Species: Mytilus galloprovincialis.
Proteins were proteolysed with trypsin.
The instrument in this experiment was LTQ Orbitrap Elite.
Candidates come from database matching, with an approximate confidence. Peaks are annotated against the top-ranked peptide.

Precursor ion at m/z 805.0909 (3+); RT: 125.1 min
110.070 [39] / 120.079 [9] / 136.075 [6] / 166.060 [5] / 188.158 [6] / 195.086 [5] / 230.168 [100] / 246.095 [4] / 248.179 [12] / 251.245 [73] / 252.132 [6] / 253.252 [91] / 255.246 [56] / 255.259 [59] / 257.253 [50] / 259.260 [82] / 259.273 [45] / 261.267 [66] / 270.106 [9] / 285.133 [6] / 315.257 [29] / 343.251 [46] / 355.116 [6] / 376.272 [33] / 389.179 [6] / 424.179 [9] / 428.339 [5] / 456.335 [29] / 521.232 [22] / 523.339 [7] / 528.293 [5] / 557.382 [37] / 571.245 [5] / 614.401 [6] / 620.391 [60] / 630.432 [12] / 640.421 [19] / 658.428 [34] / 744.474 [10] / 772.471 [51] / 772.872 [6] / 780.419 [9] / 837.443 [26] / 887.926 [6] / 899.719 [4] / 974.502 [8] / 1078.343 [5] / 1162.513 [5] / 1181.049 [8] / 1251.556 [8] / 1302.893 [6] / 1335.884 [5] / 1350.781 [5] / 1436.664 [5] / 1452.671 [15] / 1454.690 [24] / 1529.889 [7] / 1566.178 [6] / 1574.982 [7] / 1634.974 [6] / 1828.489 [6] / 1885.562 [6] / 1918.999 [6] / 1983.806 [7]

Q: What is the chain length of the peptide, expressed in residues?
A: Peptide length = 18 residues.

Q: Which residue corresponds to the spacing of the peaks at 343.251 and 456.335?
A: With a residue mass of 113.084, leucine or isoleucine (L/I) matches the gap of 113.084.

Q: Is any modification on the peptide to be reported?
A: Yes, report a TMT 6/10/11-plex tag on the N-terminus, carbamidomethylation on C15 and a TMT 6/10/11-plex tag on K18.

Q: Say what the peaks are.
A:
m/z 376.272: y1
m/z 523.339: y2
m/z 620.391: y3
m/z 780.419: y4
m/z 837.443: y5
m/z 974.502: y6
m/z 772.872: y12^2
m/z 343.251: b1
m/z 456.335: b2
m/z 557.382: b3
m/z 658.428: b4
m/z 772.471: b5
m/z 640.421: b4-H2O
m/z 315.257: a1
m/z 428.339: a2
m/z 630.432: a4
m/z 744.474: a5
m/z 252.132: int PPG
m/z 270.106: int PGD
m/z 355.116: int HGC(+57.02)
m/z 424.179: int PGPGD
m/z 521.232: int PPGPGD
m/z 571.245: int PGPGDF
m/z 110.070: immonium H
m/z 120.079: immonium F
m/z 230.168: tag ion

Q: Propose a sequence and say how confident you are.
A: (+229.16)-IITTNPPGPGDFHGC(+57.02)PFK(+229.16)
Estimated confidence: confident, 99%

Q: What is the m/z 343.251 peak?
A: m/z 343.251 corresponds to b1, i.e. the first residue (I), charge 1+.

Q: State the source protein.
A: DNA primase large subunit (MGAL_10B065909, A0A8B6GQU6), residues 373 to 390.

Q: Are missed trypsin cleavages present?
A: Count: 0.

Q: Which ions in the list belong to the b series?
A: b1, b2, b3, b4 and b5.